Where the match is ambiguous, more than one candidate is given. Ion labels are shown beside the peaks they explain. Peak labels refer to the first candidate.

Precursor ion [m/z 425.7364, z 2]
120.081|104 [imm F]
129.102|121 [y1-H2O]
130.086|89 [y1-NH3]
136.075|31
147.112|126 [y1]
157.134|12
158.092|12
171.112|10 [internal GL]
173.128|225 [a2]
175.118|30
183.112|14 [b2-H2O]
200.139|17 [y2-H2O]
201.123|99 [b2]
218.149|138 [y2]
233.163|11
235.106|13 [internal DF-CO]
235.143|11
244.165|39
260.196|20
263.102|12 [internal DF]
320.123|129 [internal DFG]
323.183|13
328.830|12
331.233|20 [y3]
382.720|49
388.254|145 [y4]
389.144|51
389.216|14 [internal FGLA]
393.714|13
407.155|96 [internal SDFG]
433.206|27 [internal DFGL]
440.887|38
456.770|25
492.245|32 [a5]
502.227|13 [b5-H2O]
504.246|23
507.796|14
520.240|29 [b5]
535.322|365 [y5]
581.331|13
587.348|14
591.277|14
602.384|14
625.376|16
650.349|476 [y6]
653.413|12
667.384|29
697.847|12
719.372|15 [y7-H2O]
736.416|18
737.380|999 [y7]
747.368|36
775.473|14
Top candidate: ISDFGLAK, 0.70; LSDFGLAK, 0.25
Observed mass: 849.458 Da

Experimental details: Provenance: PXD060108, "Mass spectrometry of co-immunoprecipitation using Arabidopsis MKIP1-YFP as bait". Taxonomy: Arabidopsis thaliana. Experimental condition: strain: Col-0; extract: anti-YFP co-immunoprecipitate. Digestion was done with trypsin. For these measurements the instrument was Q Exactive. The peak lists were processed by MaxQuant, which moves fragments of known charge to their 1+ m/z.